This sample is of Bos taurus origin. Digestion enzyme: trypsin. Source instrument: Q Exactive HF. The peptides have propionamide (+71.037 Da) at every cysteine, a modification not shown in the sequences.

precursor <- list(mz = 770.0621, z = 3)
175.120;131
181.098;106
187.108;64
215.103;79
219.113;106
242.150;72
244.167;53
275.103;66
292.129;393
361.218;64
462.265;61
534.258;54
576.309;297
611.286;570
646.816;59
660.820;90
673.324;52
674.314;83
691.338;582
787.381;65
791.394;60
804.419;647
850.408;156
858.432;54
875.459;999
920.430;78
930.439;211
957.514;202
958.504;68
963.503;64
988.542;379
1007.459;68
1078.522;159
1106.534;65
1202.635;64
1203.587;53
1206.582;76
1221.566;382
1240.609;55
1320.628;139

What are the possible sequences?
YQLEKEESVDVLAIDNTSVR (very strong, 99%)

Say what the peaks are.
m/z 175.120: y1
m/z 187.108: internal-SV
m/z 215.103: internal-VD
m/z 242.150: internal-QL
m/z 275.103: b2-NH3
m/z 292.129: b2
m/z 361.218: y3
m/z 462.265: y4
m/z 534.258: b4
m/z 576.309: y5
m/z 611.286: b10++
m/z 660.820: b11++
m/z 673.324: y6-H2O
m/z 674.314: y6-NH3
m/z 691.338: y6
m/z 791.394: b6
m/z 804.419: y7
m/z 858.432: y8-NH3
m/z 875.459: y8
m/z 920.430: b7
m/z 988.542: y9
m/z 1007.459: b8
m/z 1106.534: b9
m/z 1202.635: y11
m/z 1221.566: b10
m/z 1320.628: b11

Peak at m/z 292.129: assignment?
The annotation at m/z 292.129 is b2, which stands for the first 2 residues (YQ), charge 1+.

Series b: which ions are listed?
b2, b4, b6, b7, b8, b9, b10 and b11.

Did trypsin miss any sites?
Total missed: 1 (after K5).